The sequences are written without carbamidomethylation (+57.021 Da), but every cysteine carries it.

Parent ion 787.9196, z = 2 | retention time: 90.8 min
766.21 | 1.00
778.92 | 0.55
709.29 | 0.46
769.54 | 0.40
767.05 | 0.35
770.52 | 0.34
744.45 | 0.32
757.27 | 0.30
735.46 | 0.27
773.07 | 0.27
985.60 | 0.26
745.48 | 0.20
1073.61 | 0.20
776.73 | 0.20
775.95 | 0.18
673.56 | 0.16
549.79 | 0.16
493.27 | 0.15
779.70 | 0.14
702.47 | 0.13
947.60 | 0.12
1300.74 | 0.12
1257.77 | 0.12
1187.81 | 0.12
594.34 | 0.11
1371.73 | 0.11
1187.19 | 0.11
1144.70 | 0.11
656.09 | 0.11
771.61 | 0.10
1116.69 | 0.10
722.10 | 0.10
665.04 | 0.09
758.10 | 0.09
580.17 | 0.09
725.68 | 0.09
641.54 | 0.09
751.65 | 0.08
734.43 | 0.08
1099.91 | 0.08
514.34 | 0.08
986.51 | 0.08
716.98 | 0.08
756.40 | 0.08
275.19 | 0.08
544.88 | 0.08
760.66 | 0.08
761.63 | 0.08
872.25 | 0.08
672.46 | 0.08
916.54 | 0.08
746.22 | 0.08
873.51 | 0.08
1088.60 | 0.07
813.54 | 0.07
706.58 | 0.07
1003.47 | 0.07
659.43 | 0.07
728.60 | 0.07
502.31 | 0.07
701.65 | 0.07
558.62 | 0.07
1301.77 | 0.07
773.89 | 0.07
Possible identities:
* (+43.01)-GEGARGMTLSIALAGK (confidence 70%)
Neutral mass: 1573.825 Da
Peak identities: 275.19 = y3 | 514.34 = b5 | 641.54 = y7-H2O | 659.43 = y7 | 673.56 = y14 2+ | 702.47 = b7 | 778.92 = precursor-H2O 2+ | 873.51 = y9 | 916.54 = b9 | 985.60 = b10-H2O | 986.51 = b10-H2O M+1 | 1003.47 = b10 | 1088.60 = a11 | 1116.69 = b11 | 1187.81 = b12 | 1300.74 = b13 | 1301.77 = b13 M+1 | 1371.73 = b14

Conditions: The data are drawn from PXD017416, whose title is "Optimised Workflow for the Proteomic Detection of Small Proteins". Sampled organism(s): Bacillus subtilis subsp. subtilis str. 168. Sample conditions: strain: 168 trp+; material: cells; extract: Lys-C digest; method: LTQ Orbitrap Elite, CID. MS/MS fragmentation: CID. Expect fragment mass errors of up to 0.5 m/z.